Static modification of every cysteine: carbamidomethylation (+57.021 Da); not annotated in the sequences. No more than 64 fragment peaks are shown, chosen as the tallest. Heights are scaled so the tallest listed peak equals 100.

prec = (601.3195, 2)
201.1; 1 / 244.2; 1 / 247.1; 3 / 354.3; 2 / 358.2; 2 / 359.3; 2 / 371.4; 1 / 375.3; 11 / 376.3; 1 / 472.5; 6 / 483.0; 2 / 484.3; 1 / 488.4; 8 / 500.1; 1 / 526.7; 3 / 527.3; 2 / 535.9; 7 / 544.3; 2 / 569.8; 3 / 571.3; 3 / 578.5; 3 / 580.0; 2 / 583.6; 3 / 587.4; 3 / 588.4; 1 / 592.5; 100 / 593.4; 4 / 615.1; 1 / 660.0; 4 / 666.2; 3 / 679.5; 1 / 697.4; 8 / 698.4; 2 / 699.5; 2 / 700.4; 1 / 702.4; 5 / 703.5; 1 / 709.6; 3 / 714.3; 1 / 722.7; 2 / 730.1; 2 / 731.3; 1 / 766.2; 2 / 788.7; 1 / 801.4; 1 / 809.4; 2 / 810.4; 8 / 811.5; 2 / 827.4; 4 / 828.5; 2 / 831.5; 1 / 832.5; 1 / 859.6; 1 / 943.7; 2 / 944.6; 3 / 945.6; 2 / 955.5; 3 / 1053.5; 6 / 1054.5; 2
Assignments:
  247.1 y2+ +DI
  375.3 y3+ +K
  488.4 y4+ +I
  587.4 y5+ +V
  702.4 y6+ +D
  944.6 y8+ +LE
  827.4 b7+
  955.5 b8+ +K
  358.2 y3-NH3+
  697.4 b6-NH3+
  810.4 b7-NH3+
  1053.5 b9-NH3+
  592.5 p-H2O++
  376.3 y3+ 13C
  588.4 y5+ 13C
  698.4 b6-NH3+ 13C
  703.5 y6+ 13C
  811.5 b7-NH3+ 13C
  828.5 b7+ 13C
  945.6 y8+ 13C
  1054.5 b9-NH3+ 13C
Potential peptides: {"QELEDVIKDI": 0.99}
Mods: none; Theoretical neutral mass: 1200.6238 Da; Error: +0.6 ppm; Intensity explained: 68%; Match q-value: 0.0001; Measured neutral mass: 1200.624 Da

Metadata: organism=Magallana gigas. The sample: material: gill mitochondria; extract: phosphoprotein-enriched mitochondrial proteins. The digest was prepared with trypsin. MS2 resolution: low (0.5 m/z tolerance).